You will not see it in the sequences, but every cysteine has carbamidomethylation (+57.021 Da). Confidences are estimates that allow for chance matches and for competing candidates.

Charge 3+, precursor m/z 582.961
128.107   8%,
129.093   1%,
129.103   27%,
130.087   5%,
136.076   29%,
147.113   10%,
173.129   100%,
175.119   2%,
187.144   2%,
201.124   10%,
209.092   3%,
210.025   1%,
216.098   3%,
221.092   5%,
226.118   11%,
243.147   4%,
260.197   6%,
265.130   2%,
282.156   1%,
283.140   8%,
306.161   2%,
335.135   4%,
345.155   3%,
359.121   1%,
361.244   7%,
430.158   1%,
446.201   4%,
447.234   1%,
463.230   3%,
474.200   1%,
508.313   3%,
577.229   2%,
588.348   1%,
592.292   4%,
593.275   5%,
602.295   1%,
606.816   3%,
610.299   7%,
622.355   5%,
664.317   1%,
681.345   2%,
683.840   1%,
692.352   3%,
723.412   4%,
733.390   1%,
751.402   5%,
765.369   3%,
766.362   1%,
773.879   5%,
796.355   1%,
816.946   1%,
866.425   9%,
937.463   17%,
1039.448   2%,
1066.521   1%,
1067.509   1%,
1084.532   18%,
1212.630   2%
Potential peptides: {"SIYGNKFADENFTLK": 0.99}
Modifications: none
Formula: C80H119N19O25
Calculated mass: 1745.8625 Da
Matched intensity: 77%
Bond coverage: 12 of 14
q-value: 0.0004
Protein: Peptidyl-prolyl cis-trans isomerase (ppia1, B5DG94)
Residues: 77-91
Taxon: Salmo salar
Order not shown by the fragments: S1-I2, G4-N5
Annotation: 129.103 y1-H2O | 130.087 y1-NH3 | 136.076 Y immonium | 147.113 y1 | 173.129 a2 | 201.124 b2 | 221.092 int(YG) | 243.147 int(NK) | 260.197 y2 | 335.135 int(YGN) | 359.121 int(DEN) | 361.244 y3 | 430.158 int(ADEN) | 447.234 int(GNKF) | 463.230 int(YGNK) | 508.313 y4 | 606.816 y10 2+ | 622.355 y5 | 683.840 y12-NH3 2+ | 692.352 y12 2+ | 733.390 y6-H2O | 751.402 y6 | 765.369 y13-NH3 2+ | 773.879 y13 2+ | 866.425 y7 | 937.463 y8 | 1066.521 y9-H2O | 1067.509 y9-NH3 | 1084.532 y9 | 1212.630 y10

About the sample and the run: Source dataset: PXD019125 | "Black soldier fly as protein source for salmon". The sample derives from Salmo salar. The study tested how diets with graded levels of black soldier fly larvae meal or paste, replacing part of the protein of a fishmeal and plant protein control diet, affect gut health, immune response and the skin mucus proteome of pre-smolt Atlantic salmon. Seven diets (two controls, three larvae meal levels, two larvae paste levels) were fed to triplicate tanks for seven weeks, and skin mucus from three fish per diet was analysed by label-free proteomics. Experimental condition: material: skin mucus; time: 7 weeks of feeding. The sample was digested using trypsin. Data were collected with HCD fragmentation on Q Exactive.